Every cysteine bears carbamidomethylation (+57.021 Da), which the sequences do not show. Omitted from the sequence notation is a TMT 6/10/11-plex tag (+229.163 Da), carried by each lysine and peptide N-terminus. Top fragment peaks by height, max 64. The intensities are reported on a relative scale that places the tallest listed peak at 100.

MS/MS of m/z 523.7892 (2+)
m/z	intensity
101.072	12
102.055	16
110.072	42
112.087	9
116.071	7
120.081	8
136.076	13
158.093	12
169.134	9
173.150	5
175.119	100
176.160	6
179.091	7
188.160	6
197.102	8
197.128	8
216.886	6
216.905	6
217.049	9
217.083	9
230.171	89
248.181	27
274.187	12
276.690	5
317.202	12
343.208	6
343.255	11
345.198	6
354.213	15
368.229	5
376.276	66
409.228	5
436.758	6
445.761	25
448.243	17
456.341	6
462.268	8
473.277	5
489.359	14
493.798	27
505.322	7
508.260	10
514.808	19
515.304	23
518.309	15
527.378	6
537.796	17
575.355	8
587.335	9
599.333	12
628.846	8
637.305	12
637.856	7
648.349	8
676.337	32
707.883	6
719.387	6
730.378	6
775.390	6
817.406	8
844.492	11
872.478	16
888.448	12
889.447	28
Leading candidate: SMPMPVR
Match confidence: firm
Modified residues: only the fixed ones | Formula: C42[13C]4H80N11[15N]O11S2 | Theoretical neutral mass: 1045.5615 Da | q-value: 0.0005
Peak labels:
- y(1), 175.119
- y(2), 274.187
- y(5), 599.333
- y(6), 730.378
- b(1), 317.202
- b(2), 448.243
- b(4), 676.337
- y(1)-NH3, 158.093
- y(3)-NH3, 354.213
- imm(R-NH3), 112.087
- tag ion, 230.171

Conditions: The analysed material came from Rattus norvegicus. Sample details: material: adenohypophysis; multiplexed conditions: negative control and GnRH (gonadorelin) treated. Digest: trypsin. The instrument in this experiment was Q Exactive HF; ions were fragmented by HCD.